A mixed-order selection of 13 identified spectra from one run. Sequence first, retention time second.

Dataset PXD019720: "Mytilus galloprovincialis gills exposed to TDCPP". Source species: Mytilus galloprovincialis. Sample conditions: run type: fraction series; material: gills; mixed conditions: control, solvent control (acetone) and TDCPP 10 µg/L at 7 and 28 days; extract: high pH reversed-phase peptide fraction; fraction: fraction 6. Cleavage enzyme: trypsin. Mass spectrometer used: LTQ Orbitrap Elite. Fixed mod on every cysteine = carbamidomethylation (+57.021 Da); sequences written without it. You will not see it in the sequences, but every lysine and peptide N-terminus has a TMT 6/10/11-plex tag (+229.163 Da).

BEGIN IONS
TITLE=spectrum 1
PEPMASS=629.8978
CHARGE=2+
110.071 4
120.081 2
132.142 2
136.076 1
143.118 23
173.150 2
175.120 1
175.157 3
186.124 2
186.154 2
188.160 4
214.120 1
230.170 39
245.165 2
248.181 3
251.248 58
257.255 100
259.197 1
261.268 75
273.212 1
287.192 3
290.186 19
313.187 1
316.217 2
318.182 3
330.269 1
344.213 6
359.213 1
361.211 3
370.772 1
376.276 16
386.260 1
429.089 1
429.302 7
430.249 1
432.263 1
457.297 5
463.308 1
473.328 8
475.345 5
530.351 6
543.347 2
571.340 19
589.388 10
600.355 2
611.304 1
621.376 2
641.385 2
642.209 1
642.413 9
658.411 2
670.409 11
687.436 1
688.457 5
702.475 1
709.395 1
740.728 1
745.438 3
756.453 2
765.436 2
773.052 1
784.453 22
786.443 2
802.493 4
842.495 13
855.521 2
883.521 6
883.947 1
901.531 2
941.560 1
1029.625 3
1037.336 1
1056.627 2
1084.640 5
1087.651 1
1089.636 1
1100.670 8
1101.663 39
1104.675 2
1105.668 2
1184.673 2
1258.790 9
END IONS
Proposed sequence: QVNVNVK
Reliability: 0.98
Assignments:
mz,ion
376.276,y1
475.345,y2
589.388,y3
688.457,y4
802.493,y5
457.297,b2
571.340,b3
670.409,b4
784.453,b5
883.521,b6
429.302,a2
543.347,a3
642.413,a4
756.453,a5
855.521,a6
1258.790,precursor
230.170,tag ion
RT: 89.9 min

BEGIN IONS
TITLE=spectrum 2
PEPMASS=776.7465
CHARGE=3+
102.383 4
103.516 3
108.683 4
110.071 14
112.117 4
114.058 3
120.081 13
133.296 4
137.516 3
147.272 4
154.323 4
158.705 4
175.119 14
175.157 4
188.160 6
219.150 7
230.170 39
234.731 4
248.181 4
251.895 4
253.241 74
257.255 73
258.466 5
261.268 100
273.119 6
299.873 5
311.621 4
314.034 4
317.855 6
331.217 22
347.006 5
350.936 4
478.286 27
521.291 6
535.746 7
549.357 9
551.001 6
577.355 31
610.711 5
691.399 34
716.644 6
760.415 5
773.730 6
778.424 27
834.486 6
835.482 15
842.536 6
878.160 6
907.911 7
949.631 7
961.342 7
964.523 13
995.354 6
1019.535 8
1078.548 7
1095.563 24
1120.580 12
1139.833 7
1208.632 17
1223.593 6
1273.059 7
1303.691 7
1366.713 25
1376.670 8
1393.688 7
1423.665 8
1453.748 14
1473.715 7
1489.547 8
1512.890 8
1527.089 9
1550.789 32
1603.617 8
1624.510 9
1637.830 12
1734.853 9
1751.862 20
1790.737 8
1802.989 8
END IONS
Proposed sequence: TFVNSPSGTLMESTKDR
Reliability: 0.99
Assignments:
mz,ion
175.119,y1
835.482,y5
964.523,y6
1095.563,y7
1208.632,y8
1366.713,y10
1453.748,y11
1550.789,y12
1637.830,y13
1751.862,y14
331.217,b1
478.286,b2
577.355,b3
691.399,b4
778.424,b5
1019.535,b8
1120.580,b9
273.119,y2-NH3
1078.548,y7-NH3
1734.853,y14-NH3
760.415,b5-H2O
549.357,a3
120.081,imm(F)
230.170,tag ion
RT: 109.1 min

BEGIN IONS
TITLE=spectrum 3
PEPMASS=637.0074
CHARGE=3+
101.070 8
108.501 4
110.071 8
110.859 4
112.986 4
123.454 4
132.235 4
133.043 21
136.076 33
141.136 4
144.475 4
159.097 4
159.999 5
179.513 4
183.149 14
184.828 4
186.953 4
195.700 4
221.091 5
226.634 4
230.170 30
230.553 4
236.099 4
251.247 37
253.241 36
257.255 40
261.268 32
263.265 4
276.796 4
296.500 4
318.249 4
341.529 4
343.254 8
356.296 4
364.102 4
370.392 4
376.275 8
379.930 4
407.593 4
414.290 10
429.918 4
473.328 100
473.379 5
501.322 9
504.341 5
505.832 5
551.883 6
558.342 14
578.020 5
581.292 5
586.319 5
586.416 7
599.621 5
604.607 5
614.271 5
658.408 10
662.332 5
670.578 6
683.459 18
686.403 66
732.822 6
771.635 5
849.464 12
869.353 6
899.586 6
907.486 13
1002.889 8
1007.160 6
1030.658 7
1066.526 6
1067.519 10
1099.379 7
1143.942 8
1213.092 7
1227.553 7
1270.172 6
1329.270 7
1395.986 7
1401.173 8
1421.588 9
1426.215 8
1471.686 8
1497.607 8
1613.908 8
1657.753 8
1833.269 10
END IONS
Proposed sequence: LASGQYGCCPIPK
Reliability: 0.99
Assignments:
mz,ion
376.275,y1
473.328,y2
586.416,y3
683.459,y4
343.254,b1
414.290,b2
501.322,b3
558.342,b4
686.403,b5
849.464,b6
1066.526,b8
658.408,a5
101.070,imm(Q)
133.043,imm(C(cam))
136.076,imm(Y)
230.170,tag ion
RT: 112.0 min

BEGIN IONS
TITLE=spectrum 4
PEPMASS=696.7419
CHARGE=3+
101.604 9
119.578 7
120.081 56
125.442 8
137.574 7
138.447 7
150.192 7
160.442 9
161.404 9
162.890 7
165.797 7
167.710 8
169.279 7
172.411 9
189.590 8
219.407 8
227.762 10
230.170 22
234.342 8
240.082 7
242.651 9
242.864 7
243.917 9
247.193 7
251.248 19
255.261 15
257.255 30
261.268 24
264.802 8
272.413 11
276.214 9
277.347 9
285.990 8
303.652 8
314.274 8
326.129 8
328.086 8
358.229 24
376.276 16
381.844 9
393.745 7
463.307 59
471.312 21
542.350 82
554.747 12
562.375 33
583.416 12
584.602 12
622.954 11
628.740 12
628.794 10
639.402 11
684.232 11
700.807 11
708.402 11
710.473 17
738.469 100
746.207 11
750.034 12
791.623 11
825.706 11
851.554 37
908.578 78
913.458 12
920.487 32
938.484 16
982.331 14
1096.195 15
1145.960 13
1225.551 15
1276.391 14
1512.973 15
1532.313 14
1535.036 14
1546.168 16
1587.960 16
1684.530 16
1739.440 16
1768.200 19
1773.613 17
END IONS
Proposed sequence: QLAPVLGFLDDQVSK
Reliability: 0.99
Assignments:
mz,ion
376.276,y1
463.307,y2
562.375,y3
920.487,y6
358.229,b1
471.312,b2
542.350,b3
639.402,b4
738.469,b5
851.554,b6
908.578,b7
710.473,a5
120.081,imm(F)
230.170,tag ion
RT: 198.3 min

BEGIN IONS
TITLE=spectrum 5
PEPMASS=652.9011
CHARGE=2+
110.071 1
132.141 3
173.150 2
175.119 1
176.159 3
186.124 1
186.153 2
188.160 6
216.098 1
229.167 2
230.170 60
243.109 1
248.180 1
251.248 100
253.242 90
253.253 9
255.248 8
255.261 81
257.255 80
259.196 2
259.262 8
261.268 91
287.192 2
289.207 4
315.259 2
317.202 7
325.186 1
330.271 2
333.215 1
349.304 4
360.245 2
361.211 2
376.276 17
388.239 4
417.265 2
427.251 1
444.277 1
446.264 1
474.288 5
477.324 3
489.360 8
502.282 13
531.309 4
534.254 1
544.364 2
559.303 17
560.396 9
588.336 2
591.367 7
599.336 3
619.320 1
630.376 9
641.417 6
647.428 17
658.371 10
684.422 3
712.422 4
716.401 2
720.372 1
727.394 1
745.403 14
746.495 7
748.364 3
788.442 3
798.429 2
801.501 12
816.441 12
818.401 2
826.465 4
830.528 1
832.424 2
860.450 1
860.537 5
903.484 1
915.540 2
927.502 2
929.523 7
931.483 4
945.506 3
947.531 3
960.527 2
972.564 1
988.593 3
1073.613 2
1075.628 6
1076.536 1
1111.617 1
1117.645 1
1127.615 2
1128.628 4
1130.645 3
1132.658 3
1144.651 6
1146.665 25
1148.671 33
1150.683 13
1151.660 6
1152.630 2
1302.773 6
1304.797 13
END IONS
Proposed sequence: SQNVSALK
Reliability: 0.99
Assignments:
mz,ion
376.276,y1
489.360,y2
560.396,y3
647.428,y4
746.495,y5
860.537,y6
988.593,y7
317.202,b1
559.303,b3
658.371,b4
745.403,b5
816.441,b6
929.523,b7
427.251,b2-H2O
727.394,b5-H2O
798.429,b6-H2O
289.207,a1
417.265,a2
531.309,a3
630.376,a4
788.442,a6
1304.797,precursor
230.170,tag ion
Looks chimeric with: GTNPLNTK, 2+, precursor 651.89. Ions: b2 388.239, y2 477.324, b3 502.282, y3 591.367, b4 599.336, b5 712.422, y5 801.501, b6 826.465, y6 915.540, b7 927.502
RT: 71.7 min

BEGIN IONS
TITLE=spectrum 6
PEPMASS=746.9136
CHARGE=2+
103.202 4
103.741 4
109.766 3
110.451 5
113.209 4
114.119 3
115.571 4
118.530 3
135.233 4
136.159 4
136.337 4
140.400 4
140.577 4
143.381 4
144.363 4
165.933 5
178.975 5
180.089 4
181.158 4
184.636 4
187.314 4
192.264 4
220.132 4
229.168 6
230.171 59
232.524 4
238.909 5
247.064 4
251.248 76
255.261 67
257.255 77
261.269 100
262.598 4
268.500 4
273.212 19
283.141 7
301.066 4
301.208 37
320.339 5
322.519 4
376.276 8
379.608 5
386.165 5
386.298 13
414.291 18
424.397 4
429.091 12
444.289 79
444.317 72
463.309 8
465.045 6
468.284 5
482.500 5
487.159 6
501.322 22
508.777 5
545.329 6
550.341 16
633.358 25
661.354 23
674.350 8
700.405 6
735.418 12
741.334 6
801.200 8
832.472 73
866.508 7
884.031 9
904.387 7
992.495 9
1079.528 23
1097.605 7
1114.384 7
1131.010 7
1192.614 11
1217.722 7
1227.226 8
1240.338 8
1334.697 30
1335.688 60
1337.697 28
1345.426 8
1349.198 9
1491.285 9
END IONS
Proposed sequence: ALSCPGQSSK
Reliability: 0.99
Assignments:
mz,ion
376.276,y1
463.309,y2
550.341,y3
735.418,y5
832.472,y6
992.495,y7
1079.528,y8
1192.614,y9
301.208,b1
414.291,b2
501.322,b3
661.354,b4
273.212,a1
386.298,a2
633.358,a4
283.141,internal PGQ
230.171,tag ion
RT: 63.3 min

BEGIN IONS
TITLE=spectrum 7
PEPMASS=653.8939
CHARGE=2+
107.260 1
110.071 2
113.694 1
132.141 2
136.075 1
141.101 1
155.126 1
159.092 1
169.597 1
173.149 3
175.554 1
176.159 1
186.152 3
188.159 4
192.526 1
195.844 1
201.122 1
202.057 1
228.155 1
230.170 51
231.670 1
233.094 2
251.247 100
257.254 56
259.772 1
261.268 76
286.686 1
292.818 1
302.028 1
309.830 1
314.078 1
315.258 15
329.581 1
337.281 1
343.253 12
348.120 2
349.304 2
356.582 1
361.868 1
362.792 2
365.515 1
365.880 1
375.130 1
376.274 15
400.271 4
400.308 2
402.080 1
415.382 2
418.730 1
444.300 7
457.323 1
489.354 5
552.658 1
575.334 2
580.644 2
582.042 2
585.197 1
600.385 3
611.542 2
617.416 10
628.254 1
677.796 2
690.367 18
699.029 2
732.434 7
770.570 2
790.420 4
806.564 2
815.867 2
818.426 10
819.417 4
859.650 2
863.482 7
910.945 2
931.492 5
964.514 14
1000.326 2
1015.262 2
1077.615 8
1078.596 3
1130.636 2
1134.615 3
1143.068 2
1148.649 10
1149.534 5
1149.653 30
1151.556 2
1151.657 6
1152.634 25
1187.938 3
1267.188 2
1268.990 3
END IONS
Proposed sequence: ITMDQLK
Reliability: 0.99
Assignments:
mz,ion
376.274,y1
489.354,y2
617.416,y3
732.434,y4
863.482,y5
343.253,b1
444.300,b2
575.334,b3
690.367,b4
818.426,b5
600.385,y3-NH3
315.258,a1
348.120,internal TMD
375.130,internal MDQ
230.170,tag ion
RT: 118.1 min

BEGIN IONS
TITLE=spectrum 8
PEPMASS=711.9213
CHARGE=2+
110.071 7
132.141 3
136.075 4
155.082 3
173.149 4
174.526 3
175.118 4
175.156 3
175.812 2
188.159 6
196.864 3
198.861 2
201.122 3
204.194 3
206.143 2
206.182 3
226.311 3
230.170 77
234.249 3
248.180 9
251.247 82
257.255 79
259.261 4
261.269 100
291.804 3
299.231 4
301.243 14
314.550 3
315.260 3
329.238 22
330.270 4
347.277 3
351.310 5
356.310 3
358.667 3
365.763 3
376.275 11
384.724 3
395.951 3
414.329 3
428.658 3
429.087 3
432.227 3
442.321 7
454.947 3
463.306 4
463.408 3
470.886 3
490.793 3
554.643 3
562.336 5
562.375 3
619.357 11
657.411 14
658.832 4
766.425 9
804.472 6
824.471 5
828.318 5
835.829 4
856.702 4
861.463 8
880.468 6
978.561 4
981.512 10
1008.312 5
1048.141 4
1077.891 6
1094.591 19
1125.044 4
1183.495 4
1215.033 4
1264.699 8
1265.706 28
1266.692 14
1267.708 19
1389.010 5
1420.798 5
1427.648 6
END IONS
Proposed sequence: VLTNFGGEK
Reliability: 0.99
Assignments:
mz,ion
376.275,y1
562.336,y3
619.357,y4
766.425,y5
880.468,y6
981.512,y7
1094.591,y8
329.238,b1
442.321,b2
657.411,b4
804.472,b5
432.227,y6-NH3²⁺
301.243,a1
414.329,a2
230.170,tag ion
RT: 115.5 min

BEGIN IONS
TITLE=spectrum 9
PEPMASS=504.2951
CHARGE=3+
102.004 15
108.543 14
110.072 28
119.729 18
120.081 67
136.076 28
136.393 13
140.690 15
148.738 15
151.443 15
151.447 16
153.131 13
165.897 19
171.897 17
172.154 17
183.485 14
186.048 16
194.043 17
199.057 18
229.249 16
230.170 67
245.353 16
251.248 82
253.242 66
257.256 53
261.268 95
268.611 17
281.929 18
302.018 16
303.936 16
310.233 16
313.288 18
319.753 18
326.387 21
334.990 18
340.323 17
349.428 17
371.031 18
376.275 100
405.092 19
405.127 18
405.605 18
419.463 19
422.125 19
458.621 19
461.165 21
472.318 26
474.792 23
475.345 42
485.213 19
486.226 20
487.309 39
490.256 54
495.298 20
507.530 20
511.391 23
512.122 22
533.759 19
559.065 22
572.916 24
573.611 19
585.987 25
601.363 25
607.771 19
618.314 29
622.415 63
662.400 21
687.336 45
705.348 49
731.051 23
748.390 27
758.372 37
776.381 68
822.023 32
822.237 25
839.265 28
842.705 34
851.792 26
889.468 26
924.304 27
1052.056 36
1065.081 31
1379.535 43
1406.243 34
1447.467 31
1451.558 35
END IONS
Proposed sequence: EMQSALFVK
Reliability: 0.99
Assignments:
mz,ion
376.275,y1
475.345,y2
622.415,y3
490.256,b2
618.314,b3
705.348,b4
776.381,b5
889.468,b6
687.336,b4-H2O
758.372,b5-H2O
748.390,a5
120.081,imm(F)
230.170,tag ion
RT: 129.7 min

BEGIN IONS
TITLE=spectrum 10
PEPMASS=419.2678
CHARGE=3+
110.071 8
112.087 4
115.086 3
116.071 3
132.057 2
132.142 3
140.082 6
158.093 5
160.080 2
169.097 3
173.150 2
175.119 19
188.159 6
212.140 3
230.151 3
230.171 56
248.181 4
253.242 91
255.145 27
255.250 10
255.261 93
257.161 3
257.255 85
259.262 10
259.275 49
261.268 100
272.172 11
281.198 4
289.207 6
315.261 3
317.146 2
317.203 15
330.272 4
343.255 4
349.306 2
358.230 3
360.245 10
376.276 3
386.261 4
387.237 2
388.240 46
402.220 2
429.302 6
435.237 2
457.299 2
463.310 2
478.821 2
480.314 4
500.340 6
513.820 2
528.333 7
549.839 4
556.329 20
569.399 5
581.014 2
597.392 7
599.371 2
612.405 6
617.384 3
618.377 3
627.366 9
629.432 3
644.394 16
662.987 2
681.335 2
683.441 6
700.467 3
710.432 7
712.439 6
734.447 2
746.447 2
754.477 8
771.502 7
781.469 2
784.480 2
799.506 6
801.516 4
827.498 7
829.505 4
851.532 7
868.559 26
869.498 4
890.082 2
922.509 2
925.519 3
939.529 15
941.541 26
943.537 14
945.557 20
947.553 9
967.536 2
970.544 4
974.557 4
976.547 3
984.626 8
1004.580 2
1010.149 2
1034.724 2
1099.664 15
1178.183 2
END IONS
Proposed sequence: SAPAAKPR
Reliability: 0.99
Assignments:
mz,ion
175.119,y1
272.172,y2
629.432,y3
700.467,y4
771.502,y5
868.559,y6
317.203,b1
388.240,b2
556.329,b4
627.366,b5
984.626,b6
158.093,y1-NH3
255.145,y2-NH3
612.405,y3-NH3
683.441,y4-NH3
754.477,y5-NH3
851.532,y6-NH3
289.207,a1
360.245,a2
457.299,a3
528.333,a4
599.371,a5
500.340,internal AAK
597.392,internal PAAK
112.087,imm(R-NH3)
230.171,tag ion
RT: 31.0 min

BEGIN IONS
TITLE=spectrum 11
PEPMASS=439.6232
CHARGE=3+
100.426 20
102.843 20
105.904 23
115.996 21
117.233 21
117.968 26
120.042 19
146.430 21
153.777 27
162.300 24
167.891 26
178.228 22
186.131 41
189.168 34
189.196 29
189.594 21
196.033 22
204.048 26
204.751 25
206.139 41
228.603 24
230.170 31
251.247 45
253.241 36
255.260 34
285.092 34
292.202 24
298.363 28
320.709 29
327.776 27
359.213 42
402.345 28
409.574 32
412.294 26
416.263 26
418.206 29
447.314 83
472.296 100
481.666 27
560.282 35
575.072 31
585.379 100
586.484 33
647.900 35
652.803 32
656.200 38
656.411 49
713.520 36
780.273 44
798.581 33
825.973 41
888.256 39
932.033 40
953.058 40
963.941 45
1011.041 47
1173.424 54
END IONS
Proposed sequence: ELLATIAK
Reliability: 0.98
Assignments:
mz,ion
447.314,y2
359.213,b1
472.296,b2
585.379,b3
656.411,b4
230.170,tag ion
RT: 134.3 min

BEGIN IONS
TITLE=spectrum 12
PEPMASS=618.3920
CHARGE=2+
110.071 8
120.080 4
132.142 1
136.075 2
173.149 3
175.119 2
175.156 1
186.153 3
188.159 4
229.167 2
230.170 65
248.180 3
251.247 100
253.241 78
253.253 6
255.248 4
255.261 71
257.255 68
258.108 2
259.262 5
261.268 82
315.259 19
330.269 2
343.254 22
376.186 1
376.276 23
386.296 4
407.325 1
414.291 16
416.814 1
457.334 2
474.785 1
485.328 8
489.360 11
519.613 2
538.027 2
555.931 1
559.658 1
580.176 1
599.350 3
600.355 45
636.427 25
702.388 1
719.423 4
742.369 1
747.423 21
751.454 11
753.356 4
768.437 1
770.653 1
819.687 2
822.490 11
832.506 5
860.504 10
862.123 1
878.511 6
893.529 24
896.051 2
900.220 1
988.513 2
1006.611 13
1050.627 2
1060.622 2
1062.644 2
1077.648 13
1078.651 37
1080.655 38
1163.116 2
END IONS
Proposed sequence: LAADFLK
Reliability: 0.99
Assignments:
mz,ion
376.276,y1
489.360,y2
636.427,y3
751.454,y4
822.490,y5
893.529,y6
343.254,b1
414.291,b2
485.328,b3
600.355,b4
747.423,b5
860.504,b6
315.259,a1
386.296,a2
457.334,a3
832.506,a6
258.108,internal AAD
376.186,internal DFL
120.080,imm(F)
230.170,tag ion
RT: 143.1 min

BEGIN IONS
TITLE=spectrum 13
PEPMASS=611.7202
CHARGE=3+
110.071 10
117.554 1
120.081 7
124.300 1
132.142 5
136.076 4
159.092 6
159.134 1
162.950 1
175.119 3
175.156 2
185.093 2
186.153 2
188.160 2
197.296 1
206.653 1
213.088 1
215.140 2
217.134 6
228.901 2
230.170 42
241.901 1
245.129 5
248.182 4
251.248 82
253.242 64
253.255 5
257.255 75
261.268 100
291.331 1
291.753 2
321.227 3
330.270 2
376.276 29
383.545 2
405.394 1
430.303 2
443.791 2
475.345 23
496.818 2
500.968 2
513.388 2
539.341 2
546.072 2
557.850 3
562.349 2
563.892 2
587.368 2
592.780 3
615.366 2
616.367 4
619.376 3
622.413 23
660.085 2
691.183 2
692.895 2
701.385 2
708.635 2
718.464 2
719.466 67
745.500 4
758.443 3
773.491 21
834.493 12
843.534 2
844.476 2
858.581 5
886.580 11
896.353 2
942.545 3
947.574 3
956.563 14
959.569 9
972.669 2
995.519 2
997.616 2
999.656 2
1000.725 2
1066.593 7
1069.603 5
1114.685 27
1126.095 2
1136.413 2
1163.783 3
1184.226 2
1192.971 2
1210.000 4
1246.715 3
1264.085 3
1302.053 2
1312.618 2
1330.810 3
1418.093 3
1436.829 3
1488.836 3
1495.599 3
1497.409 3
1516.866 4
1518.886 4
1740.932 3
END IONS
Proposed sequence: KGEIIDPFVK
Reliability: 0.99
Assignments:
mz,ion
376.276,y1
475.345,y2
622.413,y3
719.466,y4
834.493,y5
947.574,y6
1246.715,y9
773.491,b3
886.580,b4
443.791,b4²⁺
999.656,b5
1114.685,b6
557.850,b6²⁺
745.500,a3
858.581,a4
120.081,imm(F)
230.170,tag ion
RT: 130.9 min